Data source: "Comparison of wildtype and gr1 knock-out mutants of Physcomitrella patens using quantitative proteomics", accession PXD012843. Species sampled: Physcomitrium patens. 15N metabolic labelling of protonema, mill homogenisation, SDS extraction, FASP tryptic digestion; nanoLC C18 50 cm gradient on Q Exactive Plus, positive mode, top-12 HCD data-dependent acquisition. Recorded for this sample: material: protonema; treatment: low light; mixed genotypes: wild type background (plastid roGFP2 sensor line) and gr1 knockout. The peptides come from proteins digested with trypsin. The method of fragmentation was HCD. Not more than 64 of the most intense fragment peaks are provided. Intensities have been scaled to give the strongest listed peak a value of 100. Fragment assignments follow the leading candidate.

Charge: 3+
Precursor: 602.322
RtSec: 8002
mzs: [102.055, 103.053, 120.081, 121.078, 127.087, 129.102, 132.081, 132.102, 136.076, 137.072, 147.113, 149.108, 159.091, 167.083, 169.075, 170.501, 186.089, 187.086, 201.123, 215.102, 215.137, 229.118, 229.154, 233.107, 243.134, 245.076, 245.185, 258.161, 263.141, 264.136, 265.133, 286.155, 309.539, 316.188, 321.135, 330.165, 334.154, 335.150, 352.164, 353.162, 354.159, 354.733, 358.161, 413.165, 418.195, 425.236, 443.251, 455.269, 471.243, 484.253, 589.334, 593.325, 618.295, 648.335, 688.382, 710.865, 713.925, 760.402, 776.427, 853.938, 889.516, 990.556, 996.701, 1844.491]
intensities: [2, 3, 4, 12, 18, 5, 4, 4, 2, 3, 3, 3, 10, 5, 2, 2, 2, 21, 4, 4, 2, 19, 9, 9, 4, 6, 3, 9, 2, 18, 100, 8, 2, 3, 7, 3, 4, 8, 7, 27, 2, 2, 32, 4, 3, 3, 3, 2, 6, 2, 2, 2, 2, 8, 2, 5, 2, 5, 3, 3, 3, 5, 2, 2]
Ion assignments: y1 147.113 | y5 648.335 | y6 776.427 | y7 889.516 | y8 990.556 | y12²⁺ 710.865 | y13²⁺ 760.402 | b2 286.155 | y1-H2O 129.102 | a2 258.161 | immonium E 102.055 | immonium F 120.081 | immonium W 159.091
Candidate: VWVDESVTLKPEFQK, 90%
Mods: none; Elemental formula: C84H129N19O25; Intensity explained: 15%; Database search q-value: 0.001; From protein: Serpin domain-containing protein (LOC112293975, A0A2K1L3A3); Residues: 99-113; Species: Physcomitrium patens